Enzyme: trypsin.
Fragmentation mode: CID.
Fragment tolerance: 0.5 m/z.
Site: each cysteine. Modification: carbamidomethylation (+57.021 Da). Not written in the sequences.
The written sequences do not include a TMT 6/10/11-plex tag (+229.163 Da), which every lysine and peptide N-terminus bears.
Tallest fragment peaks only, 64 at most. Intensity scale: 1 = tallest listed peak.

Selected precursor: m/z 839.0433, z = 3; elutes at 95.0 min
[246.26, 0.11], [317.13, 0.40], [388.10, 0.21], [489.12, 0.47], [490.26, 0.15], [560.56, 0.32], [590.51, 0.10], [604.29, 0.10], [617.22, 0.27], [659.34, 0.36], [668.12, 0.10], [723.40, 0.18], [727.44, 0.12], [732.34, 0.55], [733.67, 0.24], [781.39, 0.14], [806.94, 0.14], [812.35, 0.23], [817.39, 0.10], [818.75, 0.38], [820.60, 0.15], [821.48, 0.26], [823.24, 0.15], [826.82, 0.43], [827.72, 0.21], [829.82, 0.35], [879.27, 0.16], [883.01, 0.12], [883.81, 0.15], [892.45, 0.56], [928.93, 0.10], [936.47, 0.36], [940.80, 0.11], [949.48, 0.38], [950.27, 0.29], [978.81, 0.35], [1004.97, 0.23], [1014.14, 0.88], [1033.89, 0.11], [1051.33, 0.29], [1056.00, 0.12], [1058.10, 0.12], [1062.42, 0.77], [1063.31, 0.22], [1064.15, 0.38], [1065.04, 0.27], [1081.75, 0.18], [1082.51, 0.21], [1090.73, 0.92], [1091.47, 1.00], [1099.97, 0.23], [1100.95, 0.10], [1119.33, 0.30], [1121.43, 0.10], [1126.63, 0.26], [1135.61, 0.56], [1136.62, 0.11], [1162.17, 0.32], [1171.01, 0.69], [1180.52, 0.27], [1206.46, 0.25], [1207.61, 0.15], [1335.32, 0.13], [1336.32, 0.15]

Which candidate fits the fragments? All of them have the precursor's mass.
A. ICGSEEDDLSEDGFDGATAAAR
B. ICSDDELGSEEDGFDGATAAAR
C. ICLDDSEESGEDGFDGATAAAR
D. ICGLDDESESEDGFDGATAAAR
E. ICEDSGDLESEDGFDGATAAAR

B. Matched b and y fragment ions: 15 for A, 19 for B, 17 for C, 16 for D and 14 for E.

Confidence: near certain
Annotated peaks: y2 = 246.26; y3 = 317.13; y4 = 388.10; y5 = 489.12; y5 M+1 = 490.26; y6 or b8^2 = 560.56; b3 or y12^2 = 590.51; y7 = 617.22; y15^2 = 727.44; y8 = 732.34; b12-H2O^2 = 781.39; b13^2 = 818.75; y9 = 879.27; b14^2 = 892.45; y10 = 936.47; b15-H2O^2 = 940.80; b6 = 949.48; b16^2 = 978.81; b17-H2O^2 = 1004.97; b17^2 = 1014.14; y11 = 1051.33; b7 = 1062.42; b7 M+1 = 1063.31; b19^2 = 1099.97; b8 = 1119.33; b20-H2O^2 = 1126.63; b20^2 = 1135.61; b21-H2O^2 = 1162.17; b21^2 = 1171.01; y12 = 1180.52; b9 = 1206.46; b9 M+1 = 1207.61